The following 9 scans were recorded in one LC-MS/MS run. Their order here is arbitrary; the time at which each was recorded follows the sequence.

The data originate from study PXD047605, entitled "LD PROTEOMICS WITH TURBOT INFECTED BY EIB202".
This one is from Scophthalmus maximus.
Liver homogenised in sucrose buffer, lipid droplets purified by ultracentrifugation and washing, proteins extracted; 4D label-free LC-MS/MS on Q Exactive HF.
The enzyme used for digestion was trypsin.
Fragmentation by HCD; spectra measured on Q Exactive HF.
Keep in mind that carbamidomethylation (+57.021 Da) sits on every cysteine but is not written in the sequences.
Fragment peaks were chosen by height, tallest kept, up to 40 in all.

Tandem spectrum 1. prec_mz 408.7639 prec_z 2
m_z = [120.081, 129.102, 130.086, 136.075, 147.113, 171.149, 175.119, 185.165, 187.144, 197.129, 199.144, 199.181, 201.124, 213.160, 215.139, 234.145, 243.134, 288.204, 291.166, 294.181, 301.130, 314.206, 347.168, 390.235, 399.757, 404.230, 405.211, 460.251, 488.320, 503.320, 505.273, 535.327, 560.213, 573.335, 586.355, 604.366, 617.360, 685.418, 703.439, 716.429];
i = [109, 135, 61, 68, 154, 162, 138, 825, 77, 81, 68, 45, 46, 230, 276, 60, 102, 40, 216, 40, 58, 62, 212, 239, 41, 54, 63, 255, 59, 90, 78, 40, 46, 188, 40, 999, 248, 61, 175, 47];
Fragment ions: 147.113 [y(1) +K], 234.145 [y(2) +S], 291.166 [y(3) +G], 390.235 [y(4) +V], 503.320 [y(5) +L], 604.366 [y(6) +T], 703.439 [y(7) +V], 213.160 [b(2) +LV], 314.206 [b(3) +T], 129.102 [y(1)-H2O], 130.086 [y(1)-NH3], 586.355 [y(6)-H2O], 685.418 [y(7)-H2O], 185.165 [a(2)], 399.757 [precursor-H2O^2], 187.144 [internal TL-CO], 197.129 [internal TL-H2O], 201.124 [internal VT], 215.139 [internal TL]
Plausible peptides: {"LVTLVGSK": "99%"}
Eluted at 20.8 min

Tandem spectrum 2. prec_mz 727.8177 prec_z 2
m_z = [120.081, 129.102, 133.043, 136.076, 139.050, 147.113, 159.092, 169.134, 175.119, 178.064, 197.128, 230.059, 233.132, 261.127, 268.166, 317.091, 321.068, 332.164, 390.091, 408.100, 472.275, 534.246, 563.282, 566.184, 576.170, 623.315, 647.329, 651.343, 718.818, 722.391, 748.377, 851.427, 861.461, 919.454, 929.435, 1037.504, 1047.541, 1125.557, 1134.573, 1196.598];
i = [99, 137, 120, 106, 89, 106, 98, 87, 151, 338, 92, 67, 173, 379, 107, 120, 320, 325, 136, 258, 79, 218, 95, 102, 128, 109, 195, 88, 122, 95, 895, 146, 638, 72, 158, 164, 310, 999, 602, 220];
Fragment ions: 175.119 [y(1) +R], 534.246 [y(4) +NMN], 647.329 [y(5) +I], 748.377 [y(6) +T], 861.461 [y(7) +I], 1047.541 [y(8) +W], 1134.573 [y(9) +S], 321.068 [b(2) +CC], 408.100 [b(3) +S], 390.091 [b(3)-H2O], 576.170 [b(4)-H2O], 133.043 [a(1)], 718.818 [precursor-H2O^2], 159.092 [imm. W]
Plausible peptides: {"CCSWITINMNR": "99%"}
Eluted at 44.5 min

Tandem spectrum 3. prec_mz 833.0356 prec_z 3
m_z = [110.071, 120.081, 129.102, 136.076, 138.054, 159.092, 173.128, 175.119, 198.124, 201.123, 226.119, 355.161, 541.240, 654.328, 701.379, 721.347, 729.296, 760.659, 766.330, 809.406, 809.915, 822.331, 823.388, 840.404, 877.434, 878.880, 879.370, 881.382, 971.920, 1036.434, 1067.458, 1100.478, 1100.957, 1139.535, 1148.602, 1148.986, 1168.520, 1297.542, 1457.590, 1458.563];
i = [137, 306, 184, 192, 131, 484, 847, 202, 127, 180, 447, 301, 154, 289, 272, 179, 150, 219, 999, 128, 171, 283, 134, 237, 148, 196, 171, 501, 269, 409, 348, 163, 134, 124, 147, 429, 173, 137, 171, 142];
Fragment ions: 175.119 [y(1) +R], 721.347 [y(6)], 881.382 [y(7) +C], 1067.458 [y(8) +W], 1168.520 [y(9) +T], 1297.542 [y(10) +E], 1457.590 [y(11) +C], 729.296 [y(11)^2], 822.331 [y(12)^2 +W], 878.880 [y(13)^2 +L], 971.920 [y(14)^2 +W], 1036.434 [y(15)^2 +E], 1100.478 [y(16)^2 +Q], 1148.986 [y(17)^2 +P], 766.330 [y(17)^3], 201.123 [b(2) +SL], 173.128 [a(2)], 198.124 [internal PQ-CO], 226.119 [internal PQ], 355.161 [internal PQE], 541.240 [internal PQEW], 654.328 [internal PQEWL], 840.404 [internal PQEWLW], 159.092 [imm. W]
Plausible peptides: {"SLPQEWLWCETWCDDSTKR": "99%"}
Eluted at 60.9 min

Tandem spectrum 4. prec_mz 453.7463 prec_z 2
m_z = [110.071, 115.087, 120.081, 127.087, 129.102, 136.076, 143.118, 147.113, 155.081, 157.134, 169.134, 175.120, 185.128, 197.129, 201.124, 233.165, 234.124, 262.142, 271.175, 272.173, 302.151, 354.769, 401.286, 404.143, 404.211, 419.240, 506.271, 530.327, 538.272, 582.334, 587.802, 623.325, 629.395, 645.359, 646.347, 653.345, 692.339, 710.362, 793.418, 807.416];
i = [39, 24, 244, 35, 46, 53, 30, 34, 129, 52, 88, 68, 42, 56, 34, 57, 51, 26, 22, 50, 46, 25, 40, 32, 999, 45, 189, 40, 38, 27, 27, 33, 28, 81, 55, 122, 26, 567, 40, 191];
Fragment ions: 175.120 [y(1) +R], 272.173 [y(2) +P], 419.240 [y(3) +F], 506.271 [y(4) +S], 653.345 [y(5) +F], 710.362 [y(6) +G], 807.416 [y(7) +P], 404.211 [y(7)^2], 197.129 [b(2) +VP], 169.134 [a(2)], 127.087 [internal PG-CO], 155.081 [internal PG], 302.151 [internal PGF], 120.081 [imm. F]
Plausible peptides: {"VPGFSFPR": "99%"}
Eluted at 40.0 min

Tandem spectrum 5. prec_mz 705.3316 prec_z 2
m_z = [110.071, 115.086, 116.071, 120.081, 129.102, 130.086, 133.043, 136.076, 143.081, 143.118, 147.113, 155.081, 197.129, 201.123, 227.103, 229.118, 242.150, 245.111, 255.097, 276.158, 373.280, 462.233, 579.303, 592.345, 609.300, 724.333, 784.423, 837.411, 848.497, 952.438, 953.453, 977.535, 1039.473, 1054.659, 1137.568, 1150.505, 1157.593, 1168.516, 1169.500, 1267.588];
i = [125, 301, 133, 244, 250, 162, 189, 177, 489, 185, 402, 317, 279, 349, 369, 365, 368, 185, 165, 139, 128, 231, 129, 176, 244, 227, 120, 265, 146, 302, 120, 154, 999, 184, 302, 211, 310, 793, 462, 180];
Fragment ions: 147.113 [y(1) +K], 276.158 [y(2) +E], 462.233 [y(3) +W], 609.300 [y(4) +F], 724.333 [y(5) +D], 837.411 [y(6) +L], 952.438 [y(7) +D], 1039.473 [y(8) +S], 1168.516 [y(9) +E], 1267.588 [y(10) +V], 143.081 [b(2) +AA], 242.150 [b(3) +V], 129.102 [y(1)-H2O], 130.086 [y(1)-NH3], 1150.505 [y(9)-H2O], 115.086 [a(2)], 201.123 [internal VE-CO], 229.118 [internal VE], 120.081 [imm. F]
Plausible peptides: {"AAVESDLDFWEK": "99%"}
Eluted at 49.9 min

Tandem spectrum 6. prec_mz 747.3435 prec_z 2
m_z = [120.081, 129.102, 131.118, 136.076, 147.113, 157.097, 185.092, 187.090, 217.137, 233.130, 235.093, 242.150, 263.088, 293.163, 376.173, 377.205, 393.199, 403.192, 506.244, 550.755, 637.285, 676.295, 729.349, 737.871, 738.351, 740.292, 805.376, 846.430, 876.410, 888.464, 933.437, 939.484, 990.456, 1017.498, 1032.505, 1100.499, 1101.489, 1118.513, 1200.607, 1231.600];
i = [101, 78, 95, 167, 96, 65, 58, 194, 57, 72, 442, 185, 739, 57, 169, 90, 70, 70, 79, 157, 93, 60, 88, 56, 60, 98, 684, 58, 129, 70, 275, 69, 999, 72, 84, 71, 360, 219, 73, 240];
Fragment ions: 147.113 [y(1) +K], 377.205 [y(3) +TE], 506.244 [y(4) +E], 637.285 [y(5) +M], 805.376 [y(7) +PA], 403.192 [y(7)^2], 876.410 [y(8) +A], 933.437 [y(9) +G], 990.456 [y(10) +G], 1118.513 [y(11) +Q], 1231.600 [y(12) +L], 263.088 [b(2) +MM], 376.173 [b(3) +L], 129.102 [y(1)-H2O], 1100.499 [y(11)-H2O], 1101.489 [y(11)-NH3], 550.755 [y(11)-H2O^2], 235.093 [a(2)], 242.150 [internal LQ]
Plausible peptides: {"MMLQGGAPAMETEK": "99%"}
Eluted at 26.5 min

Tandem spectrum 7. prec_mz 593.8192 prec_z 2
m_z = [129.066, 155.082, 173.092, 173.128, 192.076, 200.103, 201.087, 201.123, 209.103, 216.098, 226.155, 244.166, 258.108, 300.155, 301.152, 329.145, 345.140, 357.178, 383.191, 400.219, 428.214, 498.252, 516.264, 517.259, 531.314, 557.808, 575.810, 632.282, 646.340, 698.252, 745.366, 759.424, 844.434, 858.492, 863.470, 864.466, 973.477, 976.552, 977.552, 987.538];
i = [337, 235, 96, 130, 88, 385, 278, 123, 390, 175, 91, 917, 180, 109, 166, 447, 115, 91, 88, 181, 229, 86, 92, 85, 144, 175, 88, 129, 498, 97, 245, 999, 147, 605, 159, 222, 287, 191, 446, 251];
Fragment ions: 244.166 [y(2) +PK], 531.314 [y(5) +STV], 646.340 [y(6) +D], 759.424 [y(7) +I], 858.492 [y(8) +V], 987.538 [y(9) +E], 129.066 [b(2) +AG], 200.103 [b(3) +A], 329.145 [b(4) +E], 428.214 [b(5) +V], 226.155 [y(2)-H2O], 301.152 [a(4)], 400.219 [a(5)], 173.092 [internal AE-CO], 173.128 [internal TV-CO], 201.087 [internal AE], 201.123 [internal TV], 258.108 [internal GAE], 300.155 [internal AEV], 357.178 [internal GAEV]
Plausible peptides: {"AGAEVIDSTVPK": "99%"}
Eluted at 19.9 min

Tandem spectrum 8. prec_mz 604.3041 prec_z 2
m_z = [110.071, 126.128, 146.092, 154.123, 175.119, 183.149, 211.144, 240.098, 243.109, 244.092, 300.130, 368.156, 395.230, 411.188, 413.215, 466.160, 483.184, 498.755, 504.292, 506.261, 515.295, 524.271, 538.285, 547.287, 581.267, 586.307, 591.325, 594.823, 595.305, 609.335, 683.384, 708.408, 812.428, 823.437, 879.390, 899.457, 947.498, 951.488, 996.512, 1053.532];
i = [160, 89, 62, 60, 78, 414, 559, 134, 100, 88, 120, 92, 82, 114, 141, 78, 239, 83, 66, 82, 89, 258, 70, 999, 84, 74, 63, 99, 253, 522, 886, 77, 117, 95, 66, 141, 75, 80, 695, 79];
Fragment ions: 243.109 [y(2) +HS], 300.130 [y(3) +G], 413.215 [y(4) +L], 609.335 [y(6) +PV], 708.408 [y(7) +V], 823.437 [y(8) +D], 951.488 [y(9) +Q], 591.325 [y(6)-H2O], 240.098 [b(2)-NH3], 368.156 [b(3)-NH3], 483.184 [b(4)-NH3], 581.267 [b(5)-H2O], 947.498 [b(9)-H2O], 595.305 [precursor-H2O^2], 504.292 [internal PVLGH], 110.071 [imm. H]
Plausible peptides: {"QQQDVPVLGHS": "90%"}
Eluted at 20.7 min

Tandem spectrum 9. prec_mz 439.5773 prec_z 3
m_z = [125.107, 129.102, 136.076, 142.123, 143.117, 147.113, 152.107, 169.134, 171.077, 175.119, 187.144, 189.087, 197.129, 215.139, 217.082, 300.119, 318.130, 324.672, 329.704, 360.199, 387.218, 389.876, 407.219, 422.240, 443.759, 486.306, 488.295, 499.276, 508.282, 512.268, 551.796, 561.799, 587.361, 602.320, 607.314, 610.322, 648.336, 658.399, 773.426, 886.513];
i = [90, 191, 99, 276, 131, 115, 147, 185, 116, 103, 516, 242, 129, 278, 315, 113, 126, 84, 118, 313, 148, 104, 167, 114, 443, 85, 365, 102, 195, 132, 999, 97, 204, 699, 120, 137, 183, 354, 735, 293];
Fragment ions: 175.119 [y(1) +R], 360.199 [y(3) +GQ], 488.295 [y(4) +K], 587.361 [y(5) +V], 658.399 [y(6) +A], 329.704 [y(6)^2], 773.426 [y(7) +D], 387.218 [y(7)^2], 886.513 [y(8) +I], 443.759 [y(8)^2], 508.282 [y(9)^2 +E], 551.796 [y(10)^2 +S], 602.320 [y(11)^2 +T], 215.139 [b(2) +LT], 499.276 [y(9)-H2O^2], 197.129 [b(2)-H2O], 187.144 [a(2)], 171.077 [internal TS-H2O], 189.087 [internal TS], 217.082 [internal SE], 300.119 [internal TSE-H2O], 318.130 [internal TSE]
Plausible peptides: {"LTSEIDAVKGQR": "99%"}
Eluted at 10.9 min